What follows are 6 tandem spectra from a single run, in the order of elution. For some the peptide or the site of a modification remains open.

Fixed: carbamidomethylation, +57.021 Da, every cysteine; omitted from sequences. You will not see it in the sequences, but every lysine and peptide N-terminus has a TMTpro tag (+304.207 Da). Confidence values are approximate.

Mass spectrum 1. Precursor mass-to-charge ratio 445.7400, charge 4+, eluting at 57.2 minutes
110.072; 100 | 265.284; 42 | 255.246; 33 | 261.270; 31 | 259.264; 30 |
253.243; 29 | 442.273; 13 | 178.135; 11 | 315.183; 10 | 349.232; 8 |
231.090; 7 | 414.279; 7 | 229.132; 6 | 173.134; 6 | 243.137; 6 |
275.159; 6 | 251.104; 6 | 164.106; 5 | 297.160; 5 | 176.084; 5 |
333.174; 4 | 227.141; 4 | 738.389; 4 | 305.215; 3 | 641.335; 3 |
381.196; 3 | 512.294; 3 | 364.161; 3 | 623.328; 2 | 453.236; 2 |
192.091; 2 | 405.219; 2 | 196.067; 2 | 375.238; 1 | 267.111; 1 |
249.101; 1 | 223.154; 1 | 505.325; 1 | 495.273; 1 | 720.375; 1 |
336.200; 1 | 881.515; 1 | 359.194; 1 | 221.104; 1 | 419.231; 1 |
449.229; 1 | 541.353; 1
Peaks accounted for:
mz,ion
110.072,imm(H)
305.215,whole tag
364.161,internal PEH
375.238,y3
414.279,a1
442.273,b1
512.294,y4
623.328,y5-18
641.335,y5
720.375,y6-18
738.389,y6
Hits:
- HVESIGDPEHISR (confidence 90%)
Theoretical neutral mass: 1778.9236 Da | Residues whose order the peaks leave open: V2-D7, I11-R13

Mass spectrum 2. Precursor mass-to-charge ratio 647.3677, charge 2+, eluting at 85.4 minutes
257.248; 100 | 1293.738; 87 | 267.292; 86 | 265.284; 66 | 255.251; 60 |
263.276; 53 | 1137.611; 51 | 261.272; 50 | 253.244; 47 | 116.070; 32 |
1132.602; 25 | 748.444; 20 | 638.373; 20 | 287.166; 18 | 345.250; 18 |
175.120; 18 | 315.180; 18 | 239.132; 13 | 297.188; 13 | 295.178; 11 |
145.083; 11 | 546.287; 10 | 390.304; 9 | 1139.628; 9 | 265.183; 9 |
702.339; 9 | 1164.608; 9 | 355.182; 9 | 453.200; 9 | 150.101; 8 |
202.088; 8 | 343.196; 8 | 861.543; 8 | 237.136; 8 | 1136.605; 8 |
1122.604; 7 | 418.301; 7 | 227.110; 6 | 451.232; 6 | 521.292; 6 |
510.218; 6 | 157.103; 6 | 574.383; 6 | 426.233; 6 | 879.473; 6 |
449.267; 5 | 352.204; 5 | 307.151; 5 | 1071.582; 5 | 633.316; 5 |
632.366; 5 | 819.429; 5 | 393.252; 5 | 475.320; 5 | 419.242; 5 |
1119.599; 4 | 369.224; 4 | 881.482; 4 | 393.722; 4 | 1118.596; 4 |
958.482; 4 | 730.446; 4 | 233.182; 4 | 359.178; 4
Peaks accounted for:
mz,ion
175.120,y1
390.304,a1
418.301,b1
475.320,b2
546.287,y4
574.383,b3
633.316,y5
638.373,precursor-18^2
702.339,y6-18
730.446,b5-18
748.444,b5
819.429,y7
861.543,b6
1293.738,precursor
Hits:
- LGVSSLEER (confidence 90%)
Theoretical neutral mass: 1292.7261 Da | Residues whose order the peaks leave open: none

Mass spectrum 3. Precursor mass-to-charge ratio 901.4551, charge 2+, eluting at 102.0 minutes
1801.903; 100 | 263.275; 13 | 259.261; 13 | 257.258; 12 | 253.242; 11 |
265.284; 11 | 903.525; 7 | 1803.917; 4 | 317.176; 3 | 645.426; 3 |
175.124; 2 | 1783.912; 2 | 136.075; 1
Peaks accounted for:
mz,ion
136.075,imm(Y)
1801.903,precursor
Hits:
- AASIYSSWAEEQR (confidence 60%)

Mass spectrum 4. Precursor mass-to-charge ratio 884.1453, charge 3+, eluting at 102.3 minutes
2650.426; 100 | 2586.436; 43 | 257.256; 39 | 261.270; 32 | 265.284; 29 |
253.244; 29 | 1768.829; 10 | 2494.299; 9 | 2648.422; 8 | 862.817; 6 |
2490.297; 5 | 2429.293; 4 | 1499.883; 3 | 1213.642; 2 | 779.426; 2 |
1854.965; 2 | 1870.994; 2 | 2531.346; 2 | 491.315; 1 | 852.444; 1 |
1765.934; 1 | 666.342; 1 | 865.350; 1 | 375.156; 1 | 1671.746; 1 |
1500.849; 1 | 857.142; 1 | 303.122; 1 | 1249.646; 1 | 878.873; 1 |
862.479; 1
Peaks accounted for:
mz,ion
491.315,a2
666.342,b3
779.426,b4
862.817,precursor-64^3
1499.883,y8
1854.965,y11-17
2650.426,precursor
Hits:
- DVM(ox)ICPDTSLEDAKK (confidence 60%)

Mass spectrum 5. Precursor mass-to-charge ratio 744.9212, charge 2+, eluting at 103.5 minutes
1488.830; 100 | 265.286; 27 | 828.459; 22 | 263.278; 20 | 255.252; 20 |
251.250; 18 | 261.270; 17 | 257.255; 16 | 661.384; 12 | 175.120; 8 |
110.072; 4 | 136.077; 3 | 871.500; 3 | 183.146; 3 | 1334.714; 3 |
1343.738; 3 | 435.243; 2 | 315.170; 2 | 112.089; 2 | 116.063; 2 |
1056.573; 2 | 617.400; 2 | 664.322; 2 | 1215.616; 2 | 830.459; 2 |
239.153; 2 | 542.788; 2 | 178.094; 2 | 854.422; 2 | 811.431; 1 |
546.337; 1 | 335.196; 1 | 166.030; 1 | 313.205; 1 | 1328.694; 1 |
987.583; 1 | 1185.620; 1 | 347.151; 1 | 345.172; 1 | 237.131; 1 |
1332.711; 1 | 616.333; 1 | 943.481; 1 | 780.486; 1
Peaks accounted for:
mz,ion
175.120,y1
661.384,b3
811.431,y7-17
828.459,y7
943.481,y8
1056.573,y9
1488.830,precursor
Hits:
- QLDPINLTDR (confidence 90%)
Theoretical neutral mass: 1487.8268 Da | Residues whose order the peaks leave open: P4-D9

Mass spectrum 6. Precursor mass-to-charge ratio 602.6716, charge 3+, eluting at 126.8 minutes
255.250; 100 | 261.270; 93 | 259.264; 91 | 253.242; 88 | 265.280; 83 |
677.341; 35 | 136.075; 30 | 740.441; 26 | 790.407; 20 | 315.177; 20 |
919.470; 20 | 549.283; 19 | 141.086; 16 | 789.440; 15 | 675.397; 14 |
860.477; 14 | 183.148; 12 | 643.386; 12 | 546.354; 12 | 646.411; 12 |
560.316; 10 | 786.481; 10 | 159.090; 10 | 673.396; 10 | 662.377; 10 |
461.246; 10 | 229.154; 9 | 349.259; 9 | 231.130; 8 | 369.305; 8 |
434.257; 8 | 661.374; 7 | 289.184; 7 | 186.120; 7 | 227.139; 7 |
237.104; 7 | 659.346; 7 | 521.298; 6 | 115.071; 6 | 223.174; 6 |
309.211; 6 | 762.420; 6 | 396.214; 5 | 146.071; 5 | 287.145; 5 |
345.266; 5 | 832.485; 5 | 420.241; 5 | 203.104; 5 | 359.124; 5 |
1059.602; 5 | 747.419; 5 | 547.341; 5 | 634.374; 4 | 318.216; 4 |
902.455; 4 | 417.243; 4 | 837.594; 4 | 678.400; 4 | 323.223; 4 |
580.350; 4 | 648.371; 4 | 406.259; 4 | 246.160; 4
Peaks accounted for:
mz,ion
136.075,imm(Y)
246.160,y2
406.259,a1
434.257,b1
643.386,y6
677.341,b3
740.441,y7
Hits:
- EQDIYLPIANVAR (confidence 90%)
Theoretical neutral mass: 1805.0008 Da | Residues whose order the peaks leave open: Q2-D3, I4-L6, I8-V11, A12-R13

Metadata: Taxonomy: Cricetulus griseus. Recorded for this sample: run type: fraction series; strain: CHO-K1 GS; material: cells; extract: tryptic peptides, high pH reversed-phase fraction; fraction: fraction 2. Protein digestion was performed with trypsin. The peptides were measured on timsTOF Pro.